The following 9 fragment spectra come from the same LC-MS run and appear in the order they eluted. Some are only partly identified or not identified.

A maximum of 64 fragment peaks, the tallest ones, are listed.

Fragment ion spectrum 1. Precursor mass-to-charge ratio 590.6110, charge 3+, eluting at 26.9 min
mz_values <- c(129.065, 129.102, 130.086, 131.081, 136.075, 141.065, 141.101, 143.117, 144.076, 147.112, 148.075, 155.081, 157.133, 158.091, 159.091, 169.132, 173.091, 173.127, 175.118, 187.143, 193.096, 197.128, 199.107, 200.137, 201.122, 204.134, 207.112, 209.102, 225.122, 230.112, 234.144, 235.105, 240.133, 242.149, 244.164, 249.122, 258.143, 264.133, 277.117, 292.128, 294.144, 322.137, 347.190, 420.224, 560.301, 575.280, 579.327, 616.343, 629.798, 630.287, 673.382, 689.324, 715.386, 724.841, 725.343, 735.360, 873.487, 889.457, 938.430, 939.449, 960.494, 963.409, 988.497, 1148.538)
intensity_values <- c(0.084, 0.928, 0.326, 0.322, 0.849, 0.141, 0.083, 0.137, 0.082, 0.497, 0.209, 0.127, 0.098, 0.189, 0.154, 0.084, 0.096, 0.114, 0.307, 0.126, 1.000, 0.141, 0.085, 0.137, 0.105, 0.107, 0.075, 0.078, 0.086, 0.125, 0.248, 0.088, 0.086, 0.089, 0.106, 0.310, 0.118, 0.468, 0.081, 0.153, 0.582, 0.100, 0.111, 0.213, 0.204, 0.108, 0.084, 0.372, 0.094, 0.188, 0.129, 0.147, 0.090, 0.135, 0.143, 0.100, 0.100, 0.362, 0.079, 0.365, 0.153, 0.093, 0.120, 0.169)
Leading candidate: [Carbamidomethyl]-TYATQC[Carbamidomethyl]DEKPVWSK (70%)
Fragment matches: y1-H2O 129.10 | y1-NH3 130.09 | a1 131.08 | Imm-Y 136.08 | y1 147.11 | Imm-W 159.09 | y2 234.14 | a2 294.14 | b2 322.14 | y3 420.22 | y5 616.34 | y10-H2O 2+ 629.80 | y10-NH3 2+ 630.29 | y11 2+ 689.32 | y12 2+ 724.84 | y12 2+ isotope 725.34 | y7 873.49 | y8 988.50 | y9 1148.54

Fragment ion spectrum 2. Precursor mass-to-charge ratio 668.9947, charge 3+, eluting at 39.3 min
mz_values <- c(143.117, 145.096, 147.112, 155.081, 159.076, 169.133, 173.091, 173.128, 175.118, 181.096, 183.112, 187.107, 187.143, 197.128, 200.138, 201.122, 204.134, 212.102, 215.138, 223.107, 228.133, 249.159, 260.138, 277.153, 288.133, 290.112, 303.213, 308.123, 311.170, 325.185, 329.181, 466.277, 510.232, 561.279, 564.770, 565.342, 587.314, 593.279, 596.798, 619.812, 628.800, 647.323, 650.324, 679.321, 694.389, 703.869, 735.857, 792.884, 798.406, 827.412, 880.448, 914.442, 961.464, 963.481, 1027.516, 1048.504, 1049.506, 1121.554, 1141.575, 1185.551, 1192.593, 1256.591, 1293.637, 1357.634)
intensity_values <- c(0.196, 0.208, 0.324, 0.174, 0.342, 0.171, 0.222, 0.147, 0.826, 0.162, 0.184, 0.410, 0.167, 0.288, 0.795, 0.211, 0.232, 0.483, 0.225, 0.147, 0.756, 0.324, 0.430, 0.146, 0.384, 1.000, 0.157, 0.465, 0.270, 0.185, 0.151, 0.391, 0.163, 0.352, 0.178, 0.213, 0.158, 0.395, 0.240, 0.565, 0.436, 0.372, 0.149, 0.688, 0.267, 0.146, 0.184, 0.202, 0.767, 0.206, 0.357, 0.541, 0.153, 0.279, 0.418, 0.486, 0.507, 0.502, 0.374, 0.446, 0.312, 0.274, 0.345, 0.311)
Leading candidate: GSYLNITAGTM[Oxidation]E[Carbamidomethyl]EVYKR (70%); else GSYLNITAGTM[Oxidation]EE[Carbamidomethyl]VYKR (5%)
Positional isomers that this scan does not fully resolve.
Fragment matches for the first candidate: y1 175.12 | b3-H2O 290.11 | y2 303.21 | b3 308.12 | internal NIT-H2O 311.17 | internal NIT 329.18 | y3 466.28 | y9-CH4SO 2+ 561.28 | y8 2+ 564.77 | y4 565.34 | y9 2+ 593.28 | y10-CH4SO 2+ 596.80 | y10 2+ 628.80 | y11-CH4SO 2+ 647.32 | y11 2+ 679.32 | y5 694.39 | y12-CH4SO 2+ 703.87 | y12 2+ 735.86 | y13 2+ 792.88 | y6 880.45 | b10-NH3 961.46 | y7-CH4SO 963.48 | y9-CH4SO 1121.55 | y9 1185.55 | y10-CH4SO 1192.59 | y10 1256.59 | y11-CH4SO 1293.64 | y11 1357.63

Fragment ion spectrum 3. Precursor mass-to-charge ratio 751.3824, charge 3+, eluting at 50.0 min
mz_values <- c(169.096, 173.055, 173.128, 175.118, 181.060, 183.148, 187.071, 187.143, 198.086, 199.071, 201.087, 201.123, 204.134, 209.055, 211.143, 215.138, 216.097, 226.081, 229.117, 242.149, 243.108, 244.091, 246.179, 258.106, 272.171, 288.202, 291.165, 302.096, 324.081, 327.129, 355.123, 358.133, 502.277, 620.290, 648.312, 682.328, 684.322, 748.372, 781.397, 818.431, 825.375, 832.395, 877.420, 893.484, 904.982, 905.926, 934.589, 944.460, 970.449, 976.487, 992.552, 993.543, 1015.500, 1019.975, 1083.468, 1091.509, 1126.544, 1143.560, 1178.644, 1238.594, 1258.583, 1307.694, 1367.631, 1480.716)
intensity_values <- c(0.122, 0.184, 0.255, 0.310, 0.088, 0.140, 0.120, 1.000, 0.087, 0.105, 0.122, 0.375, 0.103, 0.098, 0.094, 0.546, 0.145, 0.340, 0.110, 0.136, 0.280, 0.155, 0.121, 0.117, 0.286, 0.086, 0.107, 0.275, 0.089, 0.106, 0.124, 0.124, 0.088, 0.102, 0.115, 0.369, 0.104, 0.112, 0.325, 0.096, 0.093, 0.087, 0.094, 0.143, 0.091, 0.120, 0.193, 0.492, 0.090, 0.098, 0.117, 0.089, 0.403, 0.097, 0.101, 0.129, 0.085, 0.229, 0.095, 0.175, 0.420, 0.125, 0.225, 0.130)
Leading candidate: DGEAAATSQIESVVHENPAVVK as its M+1 isotope (90%)
Formula: C95H155N27O36 | Calculated monoisotopic mass: 2250.1128 Da
Fragment matches: b2 173.06 | y3 2+ 173.13 | y2 246.18 | b3 302.10 | b4-H2O 355.12 | y15 2+ 818.43 | y8 893.48 | y9 992.55 | y11 1178.64 | y12 1307.69

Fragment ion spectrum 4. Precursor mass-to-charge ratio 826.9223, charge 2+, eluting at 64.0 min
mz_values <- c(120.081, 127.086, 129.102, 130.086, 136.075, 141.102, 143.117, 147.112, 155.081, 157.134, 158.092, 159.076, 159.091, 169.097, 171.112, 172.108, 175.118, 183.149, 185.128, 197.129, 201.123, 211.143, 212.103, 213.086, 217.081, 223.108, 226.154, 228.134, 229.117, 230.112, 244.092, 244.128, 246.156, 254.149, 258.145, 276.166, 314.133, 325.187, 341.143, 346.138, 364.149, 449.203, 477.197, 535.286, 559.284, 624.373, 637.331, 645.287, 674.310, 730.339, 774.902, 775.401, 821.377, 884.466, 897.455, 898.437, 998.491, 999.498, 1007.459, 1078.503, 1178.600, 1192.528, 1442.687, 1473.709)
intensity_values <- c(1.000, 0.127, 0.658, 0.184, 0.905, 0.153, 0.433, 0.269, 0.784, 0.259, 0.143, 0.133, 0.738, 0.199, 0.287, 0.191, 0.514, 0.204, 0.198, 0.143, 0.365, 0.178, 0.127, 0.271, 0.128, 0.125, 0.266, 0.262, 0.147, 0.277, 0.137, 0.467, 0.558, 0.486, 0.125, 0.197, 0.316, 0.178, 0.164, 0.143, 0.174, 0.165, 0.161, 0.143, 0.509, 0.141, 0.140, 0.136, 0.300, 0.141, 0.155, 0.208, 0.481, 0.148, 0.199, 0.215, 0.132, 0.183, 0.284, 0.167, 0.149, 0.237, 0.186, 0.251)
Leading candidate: IPDQSLDFVYIDAR as its M+1 isotope (50%)
Fragment matches: Imm-F 120.08 | Imm-Y 136.08 | y1-NH3 158.09 | y1 175.12 | a2 183.15 | b2 211.14 | y2 246.16 | internal PDQ 341.14 | y5 637.33 | b8-H2O 898.44 | y8 998.49 | y8 isotope 999.50

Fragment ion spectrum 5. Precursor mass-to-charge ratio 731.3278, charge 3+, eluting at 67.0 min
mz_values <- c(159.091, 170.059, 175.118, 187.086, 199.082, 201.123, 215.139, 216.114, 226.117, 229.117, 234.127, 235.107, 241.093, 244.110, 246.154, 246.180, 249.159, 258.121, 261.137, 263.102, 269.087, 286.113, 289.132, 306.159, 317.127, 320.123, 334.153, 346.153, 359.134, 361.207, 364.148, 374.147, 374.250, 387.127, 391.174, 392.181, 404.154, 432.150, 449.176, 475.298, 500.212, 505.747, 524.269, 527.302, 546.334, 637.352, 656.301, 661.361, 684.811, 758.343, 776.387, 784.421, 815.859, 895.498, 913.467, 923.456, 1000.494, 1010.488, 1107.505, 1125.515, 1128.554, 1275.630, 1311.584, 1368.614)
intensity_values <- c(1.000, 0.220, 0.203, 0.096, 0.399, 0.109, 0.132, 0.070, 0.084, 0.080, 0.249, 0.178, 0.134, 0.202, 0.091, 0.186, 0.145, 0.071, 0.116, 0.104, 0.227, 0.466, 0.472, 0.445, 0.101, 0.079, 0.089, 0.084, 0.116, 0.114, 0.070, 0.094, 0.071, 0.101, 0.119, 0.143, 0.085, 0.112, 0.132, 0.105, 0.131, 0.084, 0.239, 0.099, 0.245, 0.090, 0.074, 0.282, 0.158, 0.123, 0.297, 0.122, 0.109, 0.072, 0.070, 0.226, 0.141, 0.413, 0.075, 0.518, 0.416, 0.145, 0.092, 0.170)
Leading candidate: [Carbamidomethyl]-NNYIDFGWDSFDDATKAR (65%)
Fragment matches: Imm-W 159.09 | y1 175.12 | internal ID-CO 201.12 | internal GW-CO 216.11 | internal ID 229.12 | internal SF 235.11 | internal GW 244.11 | y2 246.15 | a2 258.12 | internal DF 263.10 | b2-NH3 269.09 | b2 286.11 | internal DFG 320.12 | internal GWD 359.13 | y3 374.25 | internal FGW 391.17 | internal YID 392.18 | b3-NH3 432.15 | b3 449.18 | y4 475.30 | y9 2+ 505.75 | y5 546.33 | y11 2+ 656.30 | y6 661.36 | y12 2+ 684.81 | y13 2+ 758.34 | y7 776.39 | y14 2+ 815.86 | y8 923.46 | y9 1010.49 | y10-H2O 1107.51 | y10 1125.52 | y11 1311.58 | y12 1368.61

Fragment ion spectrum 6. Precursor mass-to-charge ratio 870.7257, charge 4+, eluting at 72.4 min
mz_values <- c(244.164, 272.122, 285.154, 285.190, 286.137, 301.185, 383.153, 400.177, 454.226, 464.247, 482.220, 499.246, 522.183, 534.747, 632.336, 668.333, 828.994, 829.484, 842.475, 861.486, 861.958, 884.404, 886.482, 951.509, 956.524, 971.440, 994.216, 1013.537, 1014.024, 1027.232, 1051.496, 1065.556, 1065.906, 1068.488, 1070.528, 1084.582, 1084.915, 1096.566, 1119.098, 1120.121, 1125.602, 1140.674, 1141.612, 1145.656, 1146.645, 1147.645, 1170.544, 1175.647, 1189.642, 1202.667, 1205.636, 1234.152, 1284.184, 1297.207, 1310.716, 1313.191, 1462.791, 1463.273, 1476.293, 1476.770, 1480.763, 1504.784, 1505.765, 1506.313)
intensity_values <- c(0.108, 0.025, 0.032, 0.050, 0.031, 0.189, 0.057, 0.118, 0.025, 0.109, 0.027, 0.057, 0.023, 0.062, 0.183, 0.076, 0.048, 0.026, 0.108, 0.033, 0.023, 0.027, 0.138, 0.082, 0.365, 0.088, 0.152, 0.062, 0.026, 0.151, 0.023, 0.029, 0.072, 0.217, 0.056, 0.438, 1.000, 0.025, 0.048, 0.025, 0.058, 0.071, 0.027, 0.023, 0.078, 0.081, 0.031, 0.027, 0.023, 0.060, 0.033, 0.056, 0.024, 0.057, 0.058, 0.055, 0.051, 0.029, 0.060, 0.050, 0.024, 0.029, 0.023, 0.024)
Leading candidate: NIGDVLPFRPIVQEEYPSRLEALPLPAYGPK as its M+1 isotope (90%)
Formula: C162H252N40O45 | Calculated monoisotopic mass: 3477.8660 Da
Fragment matches: y2 244.16 | internal GDV 272.12 | b3 285.15 | internal IGD 286.14 | y3 301.19 | b4-NH3 383.15 | b4 400.18 | y4 464.25 | b5-NH3 482.22 | b5 499.25 | y6 632.34 | y8 842.48 | y16 2+ 886.48 | y25 3+ 956.52 | y26 3+ 994.22 | y27 3+ 1027.23 | y29 3+ 1084.58 | y29 3+ isotope 1084.92 | y22 2+ 1234.15

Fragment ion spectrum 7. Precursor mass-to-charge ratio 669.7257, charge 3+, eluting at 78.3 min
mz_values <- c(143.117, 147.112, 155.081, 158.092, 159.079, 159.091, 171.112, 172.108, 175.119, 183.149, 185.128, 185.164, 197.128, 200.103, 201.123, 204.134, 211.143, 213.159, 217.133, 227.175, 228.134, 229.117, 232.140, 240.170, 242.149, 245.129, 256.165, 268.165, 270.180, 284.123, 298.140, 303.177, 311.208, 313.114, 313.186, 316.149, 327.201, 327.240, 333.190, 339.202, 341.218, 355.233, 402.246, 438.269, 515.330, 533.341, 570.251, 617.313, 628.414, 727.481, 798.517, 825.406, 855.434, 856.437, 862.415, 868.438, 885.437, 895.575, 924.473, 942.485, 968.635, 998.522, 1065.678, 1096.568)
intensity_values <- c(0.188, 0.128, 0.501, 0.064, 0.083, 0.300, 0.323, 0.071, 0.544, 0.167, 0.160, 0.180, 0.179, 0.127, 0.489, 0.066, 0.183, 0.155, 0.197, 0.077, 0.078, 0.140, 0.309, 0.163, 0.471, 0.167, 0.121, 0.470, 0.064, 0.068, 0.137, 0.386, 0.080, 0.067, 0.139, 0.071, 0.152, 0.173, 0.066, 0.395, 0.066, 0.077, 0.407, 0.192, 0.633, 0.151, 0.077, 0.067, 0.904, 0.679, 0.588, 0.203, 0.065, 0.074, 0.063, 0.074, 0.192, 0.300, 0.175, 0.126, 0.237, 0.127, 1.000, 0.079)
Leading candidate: VAAIASN[Deamidated]GGTVPGLAVILVGAR (90%)
Formula: C89H155N25O27 | Calculated monoisotopic mass: 2006.1524 Da | Precursor mass error: +1.4 ppm
Fragment matches: a2 143.12 | internal PG 155.08 | y1-NH3 158.09 | b2 171.11 | y1 175.12 | internal AI 185.13 | internal VI-CO 185.16 | internal VP 197.13 | internal TV 201.12 | internal VI 213.16 | internal IL 227.18 | internal VGA 228.13 | b3 242.15 | internal AAI 256.17 | internal PGL 268.17 | internal LVG 270.18 | y3 303.18 | internal AAIA 327.20 | a4 327.24 | internal PGLA 339.20 | internal GLAV 341.22 | b4 355.23 | y4 402.25 | internal PGLAV 438.27 | y5 515.33 | y11 2+ 533.34 | y6 628.41 | y7 727.48 | y8 798.52 | b10-H2O 825.41 | b11-H2O 924.47 | b11 942.49 | y10 968.64 | y11 1065.68 | b13 1096.57

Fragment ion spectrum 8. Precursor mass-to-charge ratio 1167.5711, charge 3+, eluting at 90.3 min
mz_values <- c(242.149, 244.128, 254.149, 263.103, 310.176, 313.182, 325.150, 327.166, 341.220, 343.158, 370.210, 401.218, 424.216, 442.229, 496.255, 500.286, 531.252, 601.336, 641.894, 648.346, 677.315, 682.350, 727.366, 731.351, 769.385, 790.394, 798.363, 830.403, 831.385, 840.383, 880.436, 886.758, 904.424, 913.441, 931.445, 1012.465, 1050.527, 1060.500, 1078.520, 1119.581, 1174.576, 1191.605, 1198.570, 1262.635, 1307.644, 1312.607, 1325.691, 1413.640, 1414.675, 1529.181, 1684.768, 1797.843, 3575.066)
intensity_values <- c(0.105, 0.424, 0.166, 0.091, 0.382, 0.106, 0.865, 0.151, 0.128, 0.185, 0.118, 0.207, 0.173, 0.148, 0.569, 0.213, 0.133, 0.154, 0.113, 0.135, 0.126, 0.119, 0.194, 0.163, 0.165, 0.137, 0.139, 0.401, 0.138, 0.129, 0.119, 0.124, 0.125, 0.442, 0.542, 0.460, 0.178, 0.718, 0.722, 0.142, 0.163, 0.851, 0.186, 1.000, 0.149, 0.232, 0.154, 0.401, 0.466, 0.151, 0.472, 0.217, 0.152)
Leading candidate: [Carbamidomethyl]-VPFVTNDTFIAPSASVIGDVTNWDQSSVWYK (70%)
Fragment matches: b2 254.15 | y2 310.18 | internal APSA 327.17 | internal PSAS 343.16 | b3 401.22 | internal PSASV 442.23 | y3 496.26 | b4 500.29 | b5 601.34 | y5 682.35 | y6 769.39 | b7 830.40 | b8-H2O 913.44 | b8 931.45 | y8 1012.47 | a9 1050.53 | b9-H2O 1060.50 | b9 1078.52 | b10-NH3 1174.58 | b10 1191.61 | b11 1262.64 | y10 1312.61 | y11 1413.64 | y14 1684.77 | y15 1797.84

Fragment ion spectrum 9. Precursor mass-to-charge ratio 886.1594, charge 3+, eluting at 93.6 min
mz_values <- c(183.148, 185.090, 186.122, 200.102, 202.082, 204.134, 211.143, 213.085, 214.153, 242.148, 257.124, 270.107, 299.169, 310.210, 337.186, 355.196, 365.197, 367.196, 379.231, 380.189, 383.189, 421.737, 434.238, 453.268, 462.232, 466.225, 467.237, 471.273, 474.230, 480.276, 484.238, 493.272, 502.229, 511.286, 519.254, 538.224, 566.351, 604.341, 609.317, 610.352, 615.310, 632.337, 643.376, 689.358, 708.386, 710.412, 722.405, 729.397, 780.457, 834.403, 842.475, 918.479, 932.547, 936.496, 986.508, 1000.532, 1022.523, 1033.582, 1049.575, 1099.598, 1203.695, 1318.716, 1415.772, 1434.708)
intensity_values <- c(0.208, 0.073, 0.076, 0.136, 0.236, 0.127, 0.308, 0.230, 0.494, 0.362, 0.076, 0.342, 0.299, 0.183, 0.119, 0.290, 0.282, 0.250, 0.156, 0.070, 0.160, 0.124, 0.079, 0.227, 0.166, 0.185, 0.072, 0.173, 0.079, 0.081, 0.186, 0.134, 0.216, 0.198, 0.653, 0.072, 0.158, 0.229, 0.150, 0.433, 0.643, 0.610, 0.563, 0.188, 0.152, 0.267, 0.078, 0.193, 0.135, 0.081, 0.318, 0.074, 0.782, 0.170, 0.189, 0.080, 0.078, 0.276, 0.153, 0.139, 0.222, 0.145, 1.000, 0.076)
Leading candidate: [Carbamidomethyl]-LAGYGLPLVSNVPDGLTPLLEIYGK (75%)
Fragment matches: internal LP-CO 183.15 | internal PD-CO 185.09 | y2-H2O 186.12 | internal SN 202.08 | y2 204.13 | internal LP 211.14 | internal PD 213.09 | a2 214.15 | b2 242.15 | internal PDG 270.11 | b3 299.17 | internal PLV 310.21 | y3 367.20 | internal PDGL 383.19 | a4 434.24 | internal PLLE 453.27 | b4 462.23 | y4 480.28 | internal PDGLT 484.24 | internal PLVSN 511.29 | b5 519.25 | internal PLLEI 566.35 | a6 604.34 | y5 609.32 | internal PLVSNV 610.35 | b6 632.34 | y13 2+ 708.39 | y6 722.41 | b7 729.40 | b8 842.48 | y8 932.55 | y9 1033.58 | y11 1203.70 | y12 1318.72 | y13 1415.77

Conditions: The sample comes from Phaeodactylum tricornutum. The sample was digested using trypsin. Measured on Q Exactive Plus.